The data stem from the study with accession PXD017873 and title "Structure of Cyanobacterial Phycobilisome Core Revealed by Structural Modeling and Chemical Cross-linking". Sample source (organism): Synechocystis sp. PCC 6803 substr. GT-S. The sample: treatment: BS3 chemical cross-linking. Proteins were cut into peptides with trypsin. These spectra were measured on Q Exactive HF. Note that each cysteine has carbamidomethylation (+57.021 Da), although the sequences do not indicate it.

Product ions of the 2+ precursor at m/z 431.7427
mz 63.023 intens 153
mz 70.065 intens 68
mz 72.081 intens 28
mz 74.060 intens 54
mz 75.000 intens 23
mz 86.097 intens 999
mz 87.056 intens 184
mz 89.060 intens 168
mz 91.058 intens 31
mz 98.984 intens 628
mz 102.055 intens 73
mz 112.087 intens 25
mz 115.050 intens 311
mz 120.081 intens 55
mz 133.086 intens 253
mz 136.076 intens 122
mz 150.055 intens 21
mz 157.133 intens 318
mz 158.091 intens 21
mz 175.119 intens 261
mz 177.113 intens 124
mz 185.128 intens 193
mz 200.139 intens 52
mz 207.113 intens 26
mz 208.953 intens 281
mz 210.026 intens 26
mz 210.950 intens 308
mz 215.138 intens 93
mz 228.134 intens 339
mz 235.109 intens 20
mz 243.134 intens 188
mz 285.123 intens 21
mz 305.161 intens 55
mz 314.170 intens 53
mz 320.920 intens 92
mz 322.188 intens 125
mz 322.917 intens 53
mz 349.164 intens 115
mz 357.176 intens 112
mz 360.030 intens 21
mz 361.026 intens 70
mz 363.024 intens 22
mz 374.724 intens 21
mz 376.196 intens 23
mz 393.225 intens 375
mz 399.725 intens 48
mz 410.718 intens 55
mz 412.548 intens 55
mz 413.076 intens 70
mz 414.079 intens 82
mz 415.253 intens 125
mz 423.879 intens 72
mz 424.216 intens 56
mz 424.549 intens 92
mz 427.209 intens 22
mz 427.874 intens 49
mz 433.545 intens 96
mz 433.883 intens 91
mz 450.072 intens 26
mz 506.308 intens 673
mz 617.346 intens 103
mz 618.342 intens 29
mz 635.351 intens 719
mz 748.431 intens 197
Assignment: (+43.01)-ALELAFR
Match probability: 90%
Other candidates: none
PTMs: carbamylation on the N-terminus | Formula: C39H63N11O11 | Monoisotopic mass: 861.4709 Da | Share of listed intensity explained: 60% | Bond coverage: 6 of 6 | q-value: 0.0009 | Species: Synechocystis sp. | Residues whose order the peaks leave open: none
Peak assignments:
ion	m/z
Imm-L/I	86.097
a1	87.056
Imm-E	102.055
Imm-R-NH3	112.087
b1	115.050
Imm-F	120.081
internal-LA-CO	157.133
y1-NH3	158.091
y1	175.119
internal-LA	185.128
a2	200.139
internal-LE-CO	215.138
b2	228.134
internal-LE	243.134
y2-NH3	305.161
internal-ELA	314.170
y2	322.188
b3	357.176
y6^2	374.724
y3-NH3	376.196
y3	393.225
y4	506.308
y5-H2O	617.346
y5	635.351
y6	748.431